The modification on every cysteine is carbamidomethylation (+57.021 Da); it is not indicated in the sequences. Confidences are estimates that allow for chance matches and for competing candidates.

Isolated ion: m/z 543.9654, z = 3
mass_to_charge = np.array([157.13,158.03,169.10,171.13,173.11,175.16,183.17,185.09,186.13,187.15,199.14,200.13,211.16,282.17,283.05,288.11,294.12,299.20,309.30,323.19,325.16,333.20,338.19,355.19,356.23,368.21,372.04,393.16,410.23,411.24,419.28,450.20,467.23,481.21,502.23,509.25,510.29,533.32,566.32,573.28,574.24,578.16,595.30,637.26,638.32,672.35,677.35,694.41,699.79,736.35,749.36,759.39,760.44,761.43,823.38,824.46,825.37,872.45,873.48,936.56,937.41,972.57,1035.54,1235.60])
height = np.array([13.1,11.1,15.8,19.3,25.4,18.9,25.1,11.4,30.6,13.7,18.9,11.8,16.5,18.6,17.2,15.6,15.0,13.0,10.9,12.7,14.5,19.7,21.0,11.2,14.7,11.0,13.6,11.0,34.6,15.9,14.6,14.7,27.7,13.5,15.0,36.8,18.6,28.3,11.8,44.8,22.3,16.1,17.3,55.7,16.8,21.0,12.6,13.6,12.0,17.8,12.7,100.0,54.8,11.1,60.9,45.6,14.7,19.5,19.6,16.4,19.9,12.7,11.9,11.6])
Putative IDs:
* ANPLAQVLSVAM[Oxidation]MLR: probable
Molecular formula: C70H124N20O20S2
Calculated monoisotopic mass: 1628.8742 Da
Mass error: +0.1 ppm
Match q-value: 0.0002
Protein match: 3-isopropylmalate dehydrogenase (leuB, Q10WI3)
Taxon: Trichodesmium erythraeum
Order not fixed by the main ion series: A1-N2, P3-A5
What each peak is: y7 at 823.38, y5 at 637.26, y10-H2O²⁺ at 573.28, y9-H2O²⁺ at 509.25, b2 at 186.13, b5 at 467.23, y1 at 175.16, y6 at 736.35, b6 at 595.30, y5 isotope at 638.32, y8 at 936.56, y2 at 288.11, b5-NH3 at 450.20, y3 at 419.28, b7 at 694.41, y9 at 1035.54, y4 at 566.32, a4 at 368.21

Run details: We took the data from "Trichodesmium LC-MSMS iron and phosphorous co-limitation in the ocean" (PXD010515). The sample was obtained from Trichodesmium erythraeum IMS101. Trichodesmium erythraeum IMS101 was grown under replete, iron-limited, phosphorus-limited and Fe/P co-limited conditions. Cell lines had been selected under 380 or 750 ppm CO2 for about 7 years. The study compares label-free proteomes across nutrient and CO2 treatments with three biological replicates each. Experimental condition: strain: IMS101. The digest was prepared with trypsin. MS/MS acquired on Orbitrap Fusion. Expect fragment mass errors of up to 0.5 m/z.